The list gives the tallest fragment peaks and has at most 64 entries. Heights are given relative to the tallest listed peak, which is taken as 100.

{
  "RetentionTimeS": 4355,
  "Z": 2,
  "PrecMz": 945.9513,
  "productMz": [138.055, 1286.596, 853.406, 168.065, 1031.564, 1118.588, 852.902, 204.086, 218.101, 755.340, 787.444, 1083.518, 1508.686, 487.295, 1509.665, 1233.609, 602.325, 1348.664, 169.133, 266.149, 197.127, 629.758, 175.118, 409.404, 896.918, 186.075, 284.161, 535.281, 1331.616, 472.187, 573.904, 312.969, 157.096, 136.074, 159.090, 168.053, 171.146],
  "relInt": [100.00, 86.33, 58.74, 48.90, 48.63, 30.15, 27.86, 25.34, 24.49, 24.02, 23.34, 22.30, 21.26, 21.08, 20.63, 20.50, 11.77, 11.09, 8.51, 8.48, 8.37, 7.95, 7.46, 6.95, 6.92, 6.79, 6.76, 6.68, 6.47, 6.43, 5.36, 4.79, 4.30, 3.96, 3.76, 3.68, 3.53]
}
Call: VSPVC(+57.02)DDSPFGKDIQAR - 99%
Elemental formula: C80H127N23O28S; Theoretical neutral mass: 1889.8942 Da; Precursor error: -3.2 ppm; Order taken from the database: V1-S2, P9-F10, G11-K12, I14-A16
Fragment assignments: {"1031.564": "y9+", "1118.588": "y10+", "852.902": "y15++", "787.444": "y7+", "1508.686": "y13+", "487.295": "y4+", "1233.609": "y11+", "602.325": "y5+", "1348.664": "y12+", "266.149": "b3-H2O+", "175.118": "y1+", "284.161": "b3+", "1331.616": "y12-NH3+", "472.187": "int PVC(+57.02)D"}

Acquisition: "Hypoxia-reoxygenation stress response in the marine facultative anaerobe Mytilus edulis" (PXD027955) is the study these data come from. The material is from Mytilus edulis. Proteins were subjected to digestion with trypsin. Instrument | Q Exactive.